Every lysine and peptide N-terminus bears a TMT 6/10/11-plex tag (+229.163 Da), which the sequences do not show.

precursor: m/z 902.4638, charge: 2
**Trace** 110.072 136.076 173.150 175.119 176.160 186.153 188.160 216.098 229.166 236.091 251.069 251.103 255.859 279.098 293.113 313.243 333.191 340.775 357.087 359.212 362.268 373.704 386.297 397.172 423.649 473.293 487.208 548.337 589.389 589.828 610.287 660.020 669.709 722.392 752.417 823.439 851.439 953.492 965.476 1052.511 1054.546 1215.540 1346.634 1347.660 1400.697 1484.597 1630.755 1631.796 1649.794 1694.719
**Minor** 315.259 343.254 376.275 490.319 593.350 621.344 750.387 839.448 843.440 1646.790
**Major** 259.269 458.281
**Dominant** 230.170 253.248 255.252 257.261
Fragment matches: 376.275 = y1; 490.319 = y2; 589.389 = y3; 752.417 = y4; 839.448 = y5; 953.492 = y6; 1054.546 = y7; 1346.634 = y9; 343.254 = b1; 458.281 = b2; 621.344 = b3; 750.387 = b4; 851.439 = b5; 965.476 = b6; 1052.511 = b7; 1215.540 = b8; 473.293 = y2-NH3; 315.259 = a1; 593.350 = a3; 722.392 = a4; 823.439 = a5; 136.076 = Imm-Y; 230.170 = whole tag
Top hit: IDYETNSM(diox)VNK 0.90
Chemical formula: C71[13C]8H128N16[15N]2O27S | Precursor error: +0.2 ppm | Share of listed intensity explained: 39% | Protein match: Albumin-2 (P08688) | Organism: Pisum sativum | Order not shown by the fragments: none

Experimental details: Organism: Lathyrus oleraceus subsp. oleraceus. Recorded for this sample: material: seed protein isolate. Digestion was done with trypsin. Acquisition was done on Q Exactive.